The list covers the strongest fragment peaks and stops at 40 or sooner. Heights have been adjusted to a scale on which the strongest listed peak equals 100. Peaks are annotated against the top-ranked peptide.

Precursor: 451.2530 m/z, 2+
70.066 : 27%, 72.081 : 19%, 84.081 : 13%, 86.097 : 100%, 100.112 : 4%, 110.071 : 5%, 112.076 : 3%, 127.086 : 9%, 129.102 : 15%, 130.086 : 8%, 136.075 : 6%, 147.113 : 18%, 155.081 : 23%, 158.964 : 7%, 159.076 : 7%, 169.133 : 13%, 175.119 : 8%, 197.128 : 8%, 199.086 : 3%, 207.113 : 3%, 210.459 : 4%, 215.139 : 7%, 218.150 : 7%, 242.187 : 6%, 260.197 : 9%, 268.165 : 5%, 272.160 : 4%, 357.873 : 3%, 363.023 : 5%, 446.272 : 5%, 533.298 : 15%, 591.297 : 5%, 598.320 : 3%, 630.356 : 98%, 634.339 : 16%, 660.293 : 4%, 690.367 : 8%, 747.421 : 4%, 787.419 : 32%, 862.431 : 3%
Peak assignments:
147.113 → y1 +K
260.197 → y2 +L
634.339 → y6
747.421 → y7 +L
155.081 → b2 +(+26)-AG
268.165 → b3 +L
129.102 → y1-H2O
130.086 → y1-NH3
242.187 → y2-H2O
787.419 → y8-NH3
70.066 → a1
127.086 → a2
159.076 → int TG
197.128 → int LT-H2O
215.139 → int LT
272.160 → int GLT
84.081 → imm(K-NH3)
86.097 → imm(L/I)
Best candidate: (+26)-AGLTGTDLK
Confidence: 85%
Mods: an acetaldehyde adduct on the N-terminus; Precursor error: -0.2 ppm; Intensity explained: 57%; Cleavages seen: 4 of 8; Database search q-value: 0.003; Taxon: Nitrososphaera viennensis; Order not fixed by the main ion series: A1-G2, T4-D7

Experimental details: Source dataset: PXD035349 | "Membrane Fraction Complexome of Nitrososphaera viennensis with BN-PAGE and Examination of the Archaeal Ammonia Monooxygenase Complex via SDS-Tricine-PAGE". The sample analysed here came from Nitrososphaera viennensis EN76. Protease used: trypsin. Recorded on Q Exactive HF. Peaks come from MaxQuant's processed lists, in which most multiply charged fragments are given as 1+.